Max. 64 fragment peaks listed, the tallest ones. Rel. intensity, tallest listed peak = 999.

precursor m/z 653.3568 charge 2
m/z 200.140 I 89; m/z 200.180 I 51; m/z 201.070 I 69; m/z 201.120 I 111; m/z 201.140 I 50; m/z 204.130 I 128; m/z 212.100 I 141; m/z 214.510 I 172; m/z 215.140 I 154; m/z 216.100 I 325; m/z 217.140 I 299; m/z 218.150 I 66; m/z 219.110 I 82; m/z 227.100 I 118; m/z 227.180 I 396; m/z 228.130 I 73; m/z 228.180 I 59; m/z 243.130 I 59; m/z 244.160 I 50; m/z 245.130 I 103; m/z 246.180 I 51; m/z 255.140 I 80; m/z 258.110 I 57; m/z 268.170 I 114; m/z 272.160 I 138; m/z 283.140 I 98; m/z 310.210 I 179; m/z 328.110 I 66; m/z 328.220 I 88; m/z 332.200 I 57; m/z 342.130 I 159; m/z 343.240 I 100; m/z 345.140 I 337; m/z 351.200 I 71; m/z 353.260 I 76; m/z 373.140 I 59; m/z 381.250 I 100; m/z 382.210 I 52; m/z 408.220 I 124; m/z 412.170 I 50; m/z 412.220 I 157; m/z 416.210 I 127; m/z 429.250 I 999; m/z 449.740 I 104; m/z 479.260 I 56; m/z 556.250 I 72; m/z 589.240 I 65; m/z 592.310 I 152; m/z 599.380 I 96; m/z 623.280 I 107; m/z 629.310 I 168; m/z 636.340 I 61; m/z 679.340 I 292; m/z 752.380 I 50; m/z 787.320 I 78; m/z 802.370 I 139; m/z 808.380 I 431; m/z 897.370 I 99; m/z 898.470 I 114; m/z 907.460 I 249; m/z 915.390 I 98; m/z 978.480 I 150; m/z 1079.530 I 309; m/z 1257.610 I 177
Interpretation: LLTAVESYPNAK, probability 0.99
Mass error: +1.1 ppm
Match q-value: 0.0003
Source protein: Kynurenine 3-monooxygenase (Kmo, O88867)
Neutral mass: 1304.699 Da
Peptide ends: one end was not made by the enzyme
Residues whose order the peaks leave open: P9-N10, A11-K12
Marked peaks:
m/z 200.140: y2-H2O
m/z 201.120: y2-NH3
m/z 218.150: y2
m/z 272.160: TAV internal
m/z 283.140: PNA internal
m/z 310.210: b3-H2O
m/z 328.220: b3
m/z 381.250: b4-H2O
m/z 412.220: y4-NH3
m/z 429.250: y4
m/z 592.310: y5
m/z 679.340: y6
m/z 808.380: y7
m/z 907.460: y8
m/z 978.480: y9
m/z 1079.530: y10

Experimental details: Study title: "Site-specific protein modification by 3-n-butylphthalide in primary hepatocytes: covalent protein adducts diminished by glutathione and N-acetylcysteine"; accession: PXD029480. Sample: Rattus norvegicus. The digesting enzyme was trypsin. Measurements were performed with Q Exactive HF-X as the instrument.